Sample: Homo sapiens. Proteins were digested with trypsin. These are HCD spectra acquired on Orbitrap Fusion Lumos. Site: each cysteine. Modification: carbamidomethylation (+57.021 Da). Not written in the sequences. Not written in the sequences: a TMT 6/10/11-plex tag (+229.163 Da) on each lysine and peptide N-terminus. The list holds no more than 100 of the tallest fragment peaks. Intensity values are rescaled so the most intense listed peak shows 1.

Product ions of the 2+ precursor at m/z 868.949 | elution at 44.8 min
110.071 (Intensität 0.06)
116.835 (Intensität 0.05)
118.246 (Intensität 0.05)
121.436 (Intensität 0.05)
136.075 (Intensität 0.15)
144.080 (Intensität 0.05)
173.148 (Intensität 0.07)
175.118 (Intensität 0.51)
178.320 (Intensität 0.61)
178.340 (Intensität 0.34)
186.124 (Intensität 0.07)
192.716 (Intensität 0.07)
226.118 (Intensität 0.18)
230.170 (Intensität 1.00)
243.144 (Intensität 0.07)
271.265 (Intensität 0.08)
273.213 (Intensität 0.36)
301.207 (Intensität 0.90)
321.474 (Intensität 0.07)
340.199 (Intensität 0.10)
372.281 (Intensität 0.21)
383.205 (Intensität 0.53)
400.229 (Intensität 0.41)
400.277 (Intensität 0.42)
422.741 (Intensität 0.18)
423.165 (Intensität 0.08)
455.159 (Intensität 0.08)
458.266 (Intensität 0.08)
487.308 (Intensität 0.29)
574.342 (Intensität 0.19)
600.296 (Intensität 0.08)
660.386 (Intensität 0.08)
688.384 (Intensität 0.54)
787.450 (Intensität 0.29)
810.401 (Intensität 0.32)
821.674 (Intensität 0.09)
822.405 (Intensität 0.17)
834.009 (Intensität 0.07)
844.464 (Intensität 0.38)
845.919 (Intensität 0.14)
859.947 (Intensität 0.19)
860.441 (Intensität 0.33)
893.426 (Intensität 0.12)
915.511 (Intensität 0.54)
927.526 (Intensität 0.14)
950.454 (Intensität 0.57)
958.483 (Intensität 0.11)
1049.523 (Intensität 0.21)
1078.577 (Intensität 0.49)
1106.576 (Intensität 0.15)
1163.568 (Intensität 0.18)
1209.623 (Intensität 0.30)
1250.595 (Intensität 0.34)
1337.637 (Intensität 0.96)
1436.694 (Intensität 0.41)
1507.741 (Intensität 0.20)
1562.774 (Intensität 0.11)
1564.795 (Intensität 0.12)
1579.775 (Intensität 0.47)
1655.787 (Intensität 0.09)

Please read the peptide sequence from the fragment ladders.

Precursor m/z 868.949, charge 2+, neutral mass 1735.883 Da.

Reading the y ions from the C-terminus, with water plus a proton (19.018) as the start:
y1 175.118: +156.100 = R
y(n) 400.229: +225.111 = a gap (could be P + Q, in either order)
y(n) 822.405: +422.176 = an open gap
y(n) 893.426: +71.021 = A
y(n) 950.454: +57.028 = G
y(n) 1049.523: +99.069 = V
y(n) 1163.568: +114.045 = N
y(n) 1250.595: +87.027 = S
y(n) 1337.637: +87.042 = S
y(n) 1436.694: +99.057 = V
From the final y ion to the full peptide (MH+): 300.20 = A with the terminal +229.16

Starting from a proton (1.007), the b series reads from the N-terminus:
b1 301.207: +300.200 = A with the terminal +229.16
b2 400.277: +99.070 = V
b3 487.308: +87.031 = S
b4 574.342: +87.034 = S
b5 688.384: +114.042 = N
b6 787.450: +99.066 = V
b7 844.464: +57.014 = G
b8 915.511: +71.047 = A
b9 1078.577: +163.066 = Y
b10 1209.623: +131.046 = M
b(n) 1562.774: +353.151 = an open gap
Final b -> MH+ less water: 156.11 = R

b 1209.623 plus y 400.229 differs from the neutral mass plus two protons by 128.05 = Q

The steps fix AVSSNVGAYMQ[225.111 Da]R, where a mass stands for residues that they leave open.

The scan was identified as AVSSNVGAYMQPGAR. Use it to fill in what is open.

225.111: PGA, 225.111 by calculation
The peptide's calculated mass is 1735.888 Da.

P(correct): 0.99
Peak annotations: whole tag at 230.17, y(13) at 1337.64, b(1) at 301.21, y(9) at 950.45, b(8) at 915.51, b(5) at 688.38, y(4)-NH3 at 383.21, y(1) at 175.12, b(9) at 1078.58, b(2) at 400.28, y(14) at 1436.69, y(4) at 400.23, b(7) at 844.46, a(1) at 273.21, y(12) at 1250.60, precursor-NH3^2 at 860.44, b(10) at 1209.62, b(3) at 487.31, b(6) at 787.45, a(2) at 372.28, y(10) at 1049.52, b(4) at 574.34, precursor-H2O^2 at 859.95, internal QP at 226.12, y(11) at 1163.57, y(7) at 822.41, immonium Y at 136.08, y(8) at 893.43, b(14) at 1562.77, a(5) at 660.39